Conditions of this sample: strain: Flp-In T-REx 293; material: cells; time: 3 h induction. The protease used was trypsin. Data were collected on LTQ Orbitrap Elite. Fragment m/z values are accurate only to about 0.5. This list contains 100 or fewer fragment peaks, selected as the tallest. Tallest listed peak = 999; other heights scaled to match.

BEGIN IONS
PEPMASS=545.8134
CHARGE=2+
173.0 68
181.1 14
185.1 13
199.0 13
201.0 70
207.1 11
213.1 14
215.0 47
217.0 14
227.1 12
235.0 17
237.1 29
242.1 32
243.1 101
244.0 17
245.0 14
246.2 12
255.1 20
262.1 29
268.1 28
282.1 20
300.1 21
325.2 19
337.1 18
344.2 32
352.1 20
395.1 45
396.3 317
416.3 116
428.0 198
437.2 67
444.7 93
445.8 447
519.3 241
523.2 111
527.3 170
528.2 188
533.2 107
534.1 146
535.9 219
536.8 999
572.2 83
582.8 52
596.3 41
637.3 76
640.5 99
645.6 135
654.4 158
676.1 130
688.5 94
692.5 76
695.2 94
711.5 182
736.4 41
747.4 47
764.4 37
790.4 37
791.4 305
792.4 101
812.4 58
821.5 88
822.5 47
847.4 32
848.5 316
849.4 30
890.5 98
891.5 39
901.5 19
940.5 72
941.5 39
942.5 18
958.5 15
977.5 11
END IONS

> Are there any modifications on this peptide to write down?
Yep: a SILAC label on K9.

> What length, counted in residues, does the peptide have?
Residues: 9.

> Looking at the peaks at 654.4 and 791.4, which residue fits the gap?
The separation is 137.0, consistent with histidine (H) at residue mass 137.1.

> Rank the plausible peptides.
SLVHDLFQK(+4) (98%)

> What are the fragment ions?
654.4	y5
791.4	y6
396.3	y6^2
890.5	y7
445.8	y7^2
201.0	b2
300.1	b3
437.2	b4
812.4	b7
940.5	b8
262.1	y2-NH3
282.1	b3-H2O
534.1	b5-H2O
173.0	a2
536.8	precursor-H2O^2
792.4	y6+i
891.5	y7+i
941.5	b8+i

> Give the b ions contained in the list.
b2, b3, b4, b7 and b8.